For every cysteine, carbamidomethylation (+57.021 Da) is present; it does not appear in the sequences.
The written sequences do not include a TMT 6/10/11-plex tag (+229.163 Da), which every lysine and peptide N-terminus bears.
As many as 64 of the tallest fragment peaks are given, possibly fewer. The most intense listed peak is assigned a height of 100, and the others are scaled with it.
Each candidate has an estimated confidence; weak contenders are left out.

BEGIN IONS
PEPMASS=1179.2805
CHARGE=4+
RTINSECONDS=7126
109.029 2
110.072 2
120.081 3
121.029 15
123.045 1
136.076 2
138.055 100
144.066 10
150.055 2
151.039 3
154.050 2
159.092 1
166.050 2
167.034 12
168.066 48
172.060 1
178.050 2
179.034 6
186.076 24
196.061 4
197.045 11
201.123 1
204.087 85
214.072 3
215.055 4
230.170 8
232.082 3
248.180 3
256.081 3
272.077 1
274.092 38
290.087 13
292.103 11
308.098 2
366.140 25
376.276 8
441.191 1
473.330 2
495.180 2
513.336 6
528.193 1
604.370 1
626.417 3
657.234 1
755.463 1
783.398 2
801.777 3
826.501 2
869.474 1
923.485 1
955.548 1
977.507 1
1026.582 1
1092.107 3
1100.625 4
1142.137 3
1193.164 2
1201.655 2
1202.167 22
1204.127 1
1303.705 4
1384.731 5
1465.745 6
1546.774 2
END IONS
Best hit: GLGFN(HexNAc4Hex5NeuAc2NeuGc1)LTELAEAEIHK via the M+2 peak (good)
Molecular formula: C189[13C]8H317N29[15N]2O99; Theoretical neutral mass: 4711.0933 Da; From protein: Alpha-1-antiproteinase (SERPINA1, P34955); Protein positions: 101-116
Annotation:
110.07  H immonium
120.08  F immonium
138.06  oxonium HexNAc fragment
144.07  oxonium HexNAc fragment
168.07  oxonium HexNAc-2H2O
186.08  oxonium HexNAc-H2O
204.09  oxonium HexNAc
230.17  cleaved tag
274.09  oxonium NeuAc-H2O
290.09  oxonium NeuGc-H2O
292.10  oxonium NeuAc
308.10  oxonium NeuGc
366.14  oxonium HexHexNAc
376.28  y1
513.34  y2
528.19  oxonium Hex2HexNAc
604.37  b4
626.42  y3
657.23  oxonium HexHexNAcNeuAc
755.46  y4
801.78  Y1 3+
826.50  y5
869.47  Y2 3+
923.49  Y3 3+
955.55  y6
977.51  Y4 3+
1026.58  y7
1100.63  Y0 2+
1202.17  Y1 2+
1303.71  Y2 2+
1384.73  Y3 2+
1546.77  Y5 2+

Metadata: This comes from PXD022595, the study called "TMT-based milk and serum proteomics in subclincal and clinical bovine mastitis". This one is from Bos taurus. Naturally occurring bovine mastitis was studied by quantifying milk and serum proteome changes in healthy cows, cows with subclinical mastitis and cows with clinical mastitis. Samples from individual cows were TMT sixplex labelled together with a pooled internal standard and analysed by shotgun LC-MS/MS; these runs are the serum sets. The protease here was trypsin. Instrument of acquisition: Q Exactive.